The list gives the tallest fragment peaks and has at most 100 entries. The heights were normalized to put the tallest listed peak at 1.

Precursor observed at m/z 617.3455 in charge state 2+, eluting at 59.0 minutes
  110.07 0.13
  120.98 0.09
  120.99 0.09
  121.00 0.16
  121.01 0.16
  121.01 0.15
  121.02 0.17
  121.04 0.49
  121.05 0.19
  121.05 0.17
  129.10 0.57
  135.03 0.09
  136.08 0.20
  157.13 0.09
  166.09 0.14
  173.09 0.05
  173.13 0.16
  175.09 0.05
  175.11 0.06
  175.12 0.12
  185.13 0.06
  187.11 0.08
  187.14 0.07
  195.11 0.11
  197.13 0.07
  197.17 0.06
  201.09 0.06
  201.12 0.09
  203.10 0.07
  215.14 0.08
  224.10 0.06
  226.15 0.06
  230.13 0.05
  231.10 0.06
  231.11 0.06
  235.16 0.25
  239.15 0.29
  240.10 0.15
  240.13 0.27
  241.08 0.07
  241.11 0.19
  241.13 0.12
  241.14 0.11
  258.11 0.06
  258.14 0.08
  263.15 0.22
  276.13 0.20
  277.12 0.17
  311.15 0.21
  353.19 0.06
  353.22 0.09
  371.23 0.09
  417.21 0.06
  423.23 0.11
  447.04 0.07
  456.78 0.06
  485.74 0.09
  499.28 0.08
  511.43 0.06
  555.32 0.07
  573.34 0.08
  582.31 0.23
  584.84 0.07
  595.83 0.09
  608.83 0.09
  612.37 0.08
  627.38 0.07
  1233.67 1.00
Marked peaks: 166.09 -> y1, 258.14 -> b2, 371.23 -> b3, 499.28 -> b4, 627.38 -> b5, 276.13 -> y2-H2O, 277.12 -> y2-NH3, 240.13 -> b2-H2O, 353.22 -> b3-H2O, 608.83 -> prec-NH3++
ID: KEIQKLAEQF
Confidence in the match: fairly confident
Monoisotopic mass: 1232.6765 Da
Error: -0.0 ppm
Share of listed intensity explained: 14%
From protein: Anterior gradient protein 2 homolog (AGR2, O95994)
Residues: 95-104
Species: Homo sapiens
Order taken from the database: K1-E2, L6-Q9

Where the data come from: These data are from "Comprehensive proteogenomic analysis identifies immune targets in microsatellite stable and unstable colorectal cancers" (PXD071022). The sample material stems from Homo sapiens. Sample conditions: material: primary tumor tissue (colon); clinical group: colorectal adenocarcinoma; extract: HLA class I peptides (W6/32 immunoprecipitation). No protease was added before measurement. Analysis was carried out on Orbitrap Ascend.